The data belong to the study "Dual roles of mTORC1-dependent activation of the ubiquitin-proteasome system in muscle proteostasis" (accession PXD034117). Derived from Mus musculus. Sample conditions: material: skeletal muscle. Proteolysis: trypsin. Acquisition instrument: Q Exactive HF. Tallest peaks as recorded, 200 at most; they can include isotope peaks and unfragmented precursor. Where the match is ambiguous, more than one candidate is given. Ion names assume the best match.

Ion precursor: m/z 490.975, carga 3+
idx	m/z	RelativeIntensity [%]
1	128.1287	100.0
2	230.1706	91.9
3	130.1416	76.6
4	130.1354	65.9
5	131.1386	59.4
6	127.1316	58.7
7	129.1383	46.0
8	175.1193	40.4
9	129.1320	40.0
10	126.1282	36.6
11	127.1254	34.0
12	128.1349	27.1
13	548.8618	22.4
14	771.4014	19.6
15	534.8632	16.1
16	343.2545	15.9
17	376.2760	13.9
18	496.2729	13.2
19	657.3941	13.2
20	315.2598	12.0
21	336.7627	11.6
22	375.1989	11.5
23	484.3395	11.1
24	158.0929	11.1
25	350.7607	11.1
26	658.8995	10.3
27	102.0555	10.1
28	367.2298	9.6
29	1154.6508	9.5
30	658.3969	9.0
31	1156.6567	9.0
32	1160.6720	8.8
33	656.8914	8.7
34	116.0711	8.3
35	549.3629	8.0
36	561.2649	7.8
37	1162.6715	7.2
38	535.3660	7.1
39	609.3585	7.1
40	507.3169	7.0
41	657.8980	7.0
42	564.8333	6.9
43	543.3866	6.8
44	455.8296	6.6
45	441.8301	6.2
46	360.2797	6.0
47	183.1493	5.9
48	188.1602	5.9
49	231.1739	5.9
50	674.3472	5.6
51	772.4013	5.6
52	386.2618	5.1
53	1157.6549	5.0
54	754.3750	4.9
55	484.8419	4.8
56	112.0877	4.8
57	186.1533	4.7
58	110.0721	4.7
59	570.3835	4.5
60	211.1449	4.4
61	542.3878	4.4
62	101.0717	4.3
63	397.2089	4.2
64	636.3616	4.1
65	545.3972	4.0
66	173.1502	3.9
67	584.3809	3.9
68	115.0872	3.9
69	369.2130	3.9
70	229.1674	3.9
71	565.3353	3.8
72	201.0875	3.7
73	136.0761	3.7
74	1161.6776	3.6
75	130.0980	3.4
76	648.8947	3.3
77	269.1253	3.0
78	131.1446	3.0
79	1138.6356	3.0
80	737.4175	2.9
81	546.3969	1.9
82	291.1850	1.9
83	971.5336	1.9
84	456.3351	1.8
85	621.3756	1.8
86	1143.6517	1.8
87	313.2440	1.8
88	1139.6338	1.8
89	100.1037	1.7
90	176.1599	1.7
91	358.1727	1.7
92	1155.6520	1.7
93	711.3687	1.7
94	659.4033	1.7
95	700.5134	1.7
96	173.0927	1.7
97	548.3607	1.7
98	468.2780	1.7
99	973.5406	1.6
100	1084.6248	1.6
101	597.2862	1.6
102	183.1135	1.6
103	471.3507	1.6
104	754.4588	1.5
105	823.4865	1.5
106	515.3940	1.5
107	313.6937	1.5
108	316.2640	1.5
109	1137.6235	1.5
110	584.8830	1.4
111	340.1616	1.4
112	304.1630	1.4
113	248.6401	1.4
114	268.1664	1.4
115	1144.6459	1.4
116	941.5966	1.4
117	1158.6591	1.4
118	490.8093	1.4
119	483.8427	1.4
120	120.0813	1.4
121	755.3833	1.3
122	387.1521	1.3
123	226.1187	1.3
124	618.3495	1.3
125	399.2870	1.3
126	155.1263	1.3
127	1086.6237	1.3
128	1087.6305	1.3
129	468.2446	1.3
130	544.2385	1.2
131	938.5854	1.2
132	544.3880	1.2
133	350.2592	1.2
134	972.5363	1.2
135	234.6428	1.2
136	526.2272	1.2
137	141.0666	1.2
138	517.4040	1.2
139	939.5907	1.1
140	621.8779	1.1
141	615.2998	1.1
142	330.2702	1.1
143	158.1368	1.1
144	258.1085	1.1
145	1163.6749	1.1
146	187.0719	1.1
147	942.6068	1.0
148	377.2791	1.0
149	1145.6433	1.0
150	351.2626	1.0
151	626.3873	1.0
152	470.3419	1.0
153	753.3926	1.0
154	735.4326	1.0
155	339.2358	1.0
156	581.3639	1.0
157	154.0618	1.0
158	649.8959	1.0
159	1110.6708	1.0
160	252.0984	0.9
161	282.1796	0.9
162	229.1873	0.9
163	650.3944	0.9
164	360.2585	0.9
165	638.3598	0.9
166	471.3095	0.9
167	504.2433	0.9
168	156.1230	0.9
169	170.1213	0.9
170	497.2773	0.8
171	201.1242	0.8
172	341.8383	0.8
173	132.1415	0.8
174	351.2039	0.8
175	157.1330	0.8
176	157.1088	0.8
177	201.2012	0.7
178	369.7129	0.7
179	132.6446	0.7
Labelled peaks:
mz,ion
175.1193,y1
304.1630,y2
375.1989,y3
504.2433,y4
561.2649,y5
674.3472,y6
771.4014,y7
564.8333,y8(2+)
343.2545,b1
700.5134,b2
350.7607,b2(2+)
399.2870,b3(2+)
455.8296,b4(2+)
484.3395,b5(2+)
548.8618,b6(2+)
584.3809,b7(2+)
648.8947,b8(2+)
157.1088,y1-18
158.0929,y1-17
358.1727,y3-17
544.2385,y5-17
753.3926,y7-18
754.3750,y7-17
315.2598,a1
258.1085,internal-GEA
268.1664,internal-PLG
387.1521,internal-GEAE
397.2089,internal-PLGE
468.2446,internal-PLGEA
597.2862,internal-PLGEAE
102.0555,immonium E
112.0877,immonium R-17
230.1706,whole tag
126.1282,tag reporter
127.1254,tag reporter
127.1316,tag reporter
128.1287,tag reporter
128.1349,tag reporter
129.1320,tag reporter
129.1383,tag reporter
130.1354,tag reporter
130.1416,tag reporter
131.1386,tag reporter
131.1446,tag reporter
132.1415,tag reporter iso1
231.1739,whole tag iso1
316.2640,a1 iso1
351.2626,b2(2+) iso1
456.3351,b4(2+) iso1
484.8419,b5(2+) iso1
549.3629,b6(2+) iso1
565.3353,y8(2+) iso1
584.8830,b7(2+) iso1
755.3833,y7-17 iso1
772.4013,y7 iso1
Interpretation: [+229.1629]-LK[+229.1629]PLGEAER (99%)
Chemical formula: C60[13C]8H117N15[15N]2O18
Monoisotopic mass: 1469.8972 Da
Cleavages seen: 8 of 8
Protein: Neurolysin, mitochondrial (Nln, Q91YP2)
Protein positions: 326-334
Species: Mus musculus
Observed mass: 1469.903 Da